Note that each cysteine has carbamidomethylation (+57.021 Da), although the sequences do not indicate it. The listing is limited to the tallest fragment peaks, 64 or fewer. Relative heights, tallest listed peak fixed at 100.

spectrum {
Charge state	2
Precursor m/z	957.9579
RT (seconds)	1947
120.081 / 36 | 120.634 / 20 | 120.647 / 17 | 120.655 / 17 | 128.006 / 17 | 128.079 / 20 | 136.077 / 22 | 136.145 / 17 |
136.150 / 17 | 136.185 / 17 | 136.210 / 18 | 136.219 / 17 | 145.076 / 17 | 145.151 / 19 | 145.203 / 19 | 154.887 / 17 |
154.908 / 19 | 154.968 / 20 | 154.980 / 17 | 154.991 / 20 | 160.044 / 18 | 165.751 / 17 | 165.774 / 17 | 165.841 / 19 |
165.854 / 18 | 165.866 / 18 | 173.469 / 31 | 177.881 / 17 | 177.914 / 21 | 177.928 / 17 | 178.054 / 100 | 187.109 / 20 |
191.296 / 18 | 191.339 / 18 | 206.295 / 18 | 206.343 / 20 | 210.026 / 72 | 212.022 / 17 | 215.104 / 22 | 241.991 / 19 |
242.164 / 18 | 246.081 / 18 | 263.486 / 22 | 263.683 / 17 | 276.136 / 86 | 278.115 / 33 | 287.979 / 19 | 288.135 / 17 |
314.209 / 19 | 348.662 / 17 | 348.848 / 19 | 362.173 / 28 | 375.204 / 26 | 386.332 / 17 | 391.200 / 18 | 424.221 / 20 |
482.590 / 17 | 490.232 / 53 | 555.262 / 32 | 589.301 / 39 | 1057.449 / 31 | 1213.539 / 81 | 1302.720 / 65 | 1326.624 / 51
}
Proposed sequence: DVFQVIGVENCVMNYK
ID confidence: 0.99
Formula: C84H131N21O26S2 | Calculated monoisotopic mass: 1913.9016 Da | Share of listed intensity explained: 28% | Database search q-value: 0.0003 | From protein: Argininosuccinate lyase (argh, A0A2C9CL08) | Location: 421-436 | Organism: Kuenenia stuttgartiensis | Precursor neutral mass: 1913.901 Da | Residues whose order the peaks leave open: D1-V2, G7-V8, E9-V12, N14-K16
Matched peaks: [(424.221, "y3 +NYK"), (555.262, "y4 +M"), (1057.449, "y8"), (1213.539, "y10 +GV"), (1326.624, "y11 +I"), (215.104, "b2 +DV"), (362.173, "b3 +F"), (490.232, "b4 +Q"), (589.301, "b5 +V"), (187.109, "a2"), (375.204, "VFQ internal"), (120.081, "immonium F"), (136.077, "immonium Y")]

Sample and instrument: In terms of species, the sample is from Candidatus Kuenenia stuttgartensis. Sample details: run type: fraction series; strain: CSTR1; material: cell extract; extract: size exclusion fraction F3 (0.5 mL); fraction: F3. Proteins were proteolysed with trypsin. The instrument was Orbitrap Fusion, and the fragmentation method was HCD.